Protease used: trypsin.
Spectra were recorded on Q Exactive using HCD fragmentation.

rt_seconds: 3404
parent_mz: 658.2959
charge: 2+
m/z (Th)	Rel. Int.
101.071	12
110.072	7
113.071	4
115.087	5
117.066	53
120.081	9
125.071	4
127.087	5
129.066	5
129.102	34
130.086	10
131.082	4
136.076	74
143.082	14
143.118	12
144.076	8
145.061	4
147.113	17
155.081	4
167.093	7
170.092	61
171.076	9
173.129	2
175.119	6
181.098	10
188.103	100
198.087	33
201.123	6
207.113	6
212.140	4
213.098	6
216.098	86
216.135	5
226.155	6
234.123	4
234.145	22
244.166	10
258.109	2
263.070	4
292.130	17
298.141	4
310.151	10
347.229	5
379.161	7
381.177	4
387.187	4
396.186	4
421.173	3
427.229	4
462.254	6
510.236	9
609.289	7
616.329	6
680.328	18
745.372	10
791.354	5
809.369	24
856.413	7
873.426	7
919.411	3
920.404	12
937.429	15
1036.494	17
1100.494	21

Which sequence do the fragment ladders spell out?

For the precursor at m/z 658.2959 in charge state 2+, the neutral mass is 1314.577 Da.

From the C-terminus, the y series, with water plus one proton (19.018) as its origin:
y1 147.113: +128.095 = K
y2 234.145: +87.032 = S
y3 347.229: +113.084 = L/I
y4 462.254: +115.025 = D
y5 609.289: +147.035 = M(+15.99)
y6 680.328: +71.039 = A
y7 809.369: +129.041 = E
y8 937.429: +128.060 = Q
y9 1100.494: +163.065 = Y
Intact peptide (MH+) less the final y ion: 215.09 = a gap consistent with N + T, or Q + S

b series read N-terminus first; origin at a proton (1.007):
b1 145.061: +144.054 = S with the terminal +57.02
b2 216.098: +71.037 = A
b3 379.161: +163.063 = Y

Calculated mass 1314.576 Da; matched peptide [+57.0215]-SAYQEAM[+15.9949]DISK. The steps do not tell L from I, so the letters chosen there are not shown by the ladders.

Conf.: fairly high, 85%
Labelled peaks: Imm-Q (101.071), a1 (117.066), y1-H2O (129.102), y1-NH3 (130.086), Imm-Y (136.076), b1 (145.061), y1 (147.113), IS-CO internal (173.129), a2 (188.103), b2-H2O (198.087), IS internal (201.123), b2 (216.098), y2-H2O (216.135), y2 (234.145), QE internal (258.109), M[+15.9949]D internal (263.070), YQ internal (292.130), y3 (347.229), b3 (379.161), y7-H2O++ (396.186), YQE internal (421.173), y4 (462.254), y5 (609.289), y6-CH4SO (616.329), y6 (680.328), y7-CH4SO (745.372), y7-H2O (791.354), y7 (809.369), y8-CH4SO (873.426), y8-H2O (919.411), y8-NH3 (920.404), y8 (937.429), y9-CH4SO (1036.494), y9 (1100.494)